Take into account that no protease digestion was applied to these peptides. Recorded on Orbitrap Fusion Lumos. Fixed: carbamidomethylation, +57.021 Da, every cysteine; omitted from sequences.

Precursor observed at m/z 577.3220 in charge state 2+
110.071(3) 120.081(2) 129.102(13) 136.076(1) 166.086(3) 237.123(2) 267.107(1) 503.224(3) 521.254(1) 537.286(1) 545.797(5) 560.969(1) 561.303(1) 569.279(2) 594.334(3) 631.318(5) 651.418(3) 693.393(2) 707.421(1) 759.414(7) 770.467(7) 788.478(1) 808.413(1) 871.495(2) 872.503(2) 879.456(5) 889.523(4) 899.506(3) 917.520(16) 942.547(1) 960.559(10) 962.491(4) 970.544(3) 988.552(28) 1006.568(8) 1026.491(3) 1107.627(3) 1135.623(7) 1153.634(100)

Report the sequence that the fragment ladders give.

For precursor m/z 577.3220 and charge 2+: neutral mass 1152.629 Da.

From a start of water plus a proton (19.018), the y ions read from the C-terminal end:
y1 166.086: +147.068 = F
y2 237.123: +71.037 = A
y4 503.224: +266.101 = a gap that fits E + H (order open)
y5 631.318: +128.094 = K
y6 759.414: +128.096 = K
y7 872.503: +113.089 = L/I
MH+ - last y ion: 281.13 = residues left unassigned

Stepping through the b ions from the N-terminus, beginning from a proton (1.007):
b? 651.418: +650.411 = residues left unassigned
b? 788.478: +137.060 = H
b? 917.520: +129.042 = E
b? 988.552: +71.032 = A
Gap between the last b ion and the whole peptide (MH+, less water): 147.07 = F

So far the sequence reads <281.13>LKKHEAF, with masses in place of the unread parts. Mass does not tell L from I, so L stands for either.

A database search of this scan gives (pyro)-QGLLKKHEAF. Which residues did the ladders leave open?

281.13: (pyro)-QGL, 281.138 by calculation
Whole peptide: calculated 1152.629 Da, measured 1152.629.

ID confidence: high
Matched peaks: y1+ (166.086), y2+ (237.123), y4+ (503.224), y5+ (631.318), y6+ (759.414), y7+ (872.503), b6+ (651.418), b7+ (788.478), b8+ (917.520), b9+ (988.552), b7-H2O+ (770.467), b8-H2O+ (899.506), b9-H2O+ (970.544), a8+ (889.523), a9+ (960.559), prec+ (1153.634), Imm-H (110.071), Imm-F (120.081)